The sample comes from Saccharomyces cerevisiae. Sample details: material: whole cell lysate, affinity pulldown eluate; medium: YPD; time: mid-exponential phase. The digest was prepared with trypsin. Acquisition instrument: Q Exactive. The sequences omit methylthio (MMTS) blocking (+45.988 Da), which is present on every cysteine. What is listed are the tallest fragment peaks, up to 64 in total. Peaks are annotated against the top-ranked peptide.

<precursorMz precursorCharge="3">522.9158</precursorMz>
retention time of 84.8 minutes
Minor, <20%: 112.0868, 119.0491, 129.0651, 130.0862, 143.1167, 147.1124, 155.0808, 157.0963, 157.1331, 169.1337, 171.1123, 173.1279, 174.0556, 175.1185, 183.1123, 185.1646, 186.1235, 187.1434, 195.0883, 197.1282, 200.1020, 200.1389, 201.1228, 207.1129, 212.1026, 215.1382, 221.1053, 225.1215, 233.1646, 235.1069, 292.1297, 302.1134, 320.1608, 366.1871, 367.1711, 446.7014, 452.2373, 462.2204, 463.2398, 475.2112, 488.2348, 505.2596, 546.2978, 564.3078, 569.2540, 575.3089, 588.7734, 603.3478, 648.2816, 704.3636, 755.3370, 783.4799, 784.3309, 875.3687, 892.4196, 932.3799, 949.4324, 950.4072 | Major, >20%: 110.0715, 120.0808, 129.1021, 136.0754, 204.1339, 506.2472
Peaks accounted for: y1 +K at 147.1124; y2 +G at 204.1339; y5 +SYD at 569.2540; y6 +W at 755.3370; y7^2 +H at 446.7014; y8^2 +G at 475.2112; y11^2 +GAV at 588.7734; b2 +GV at 157.0963; b3 +Y at 320.1608; y1-NH3 at 130.0862; y2-H2O at 186.1235; y7-NH3 at 875.3687; y8-NH3 at 932.3799; a2 at 129.1021; int. AG at 129.0651; int. AV-CO at 143.1167; int. AV at 171.1123; int. GH at 195.0883; int. AGA at 200.1020; int. YA-CO at 207.1129; int. YA at 235.1069; int. YAG at 292.1297; imm(H) at 110.0715; imm(Y) at 136.0754
Likeliest peptide: GVYAGAVGHWSYDGK
Match confidence: 0.99
PTMs: none
Monoisotopic mass: 1565.7263 Da
Bonds covered: 9 of 14
Protein match: Anthranilate synthase component 1 (TRP2, P00899)
Position in protein: 429-443
Observed mass: 1565.726 Da
Stretches of unproven order: G1-V2, G5-V7, S11-D13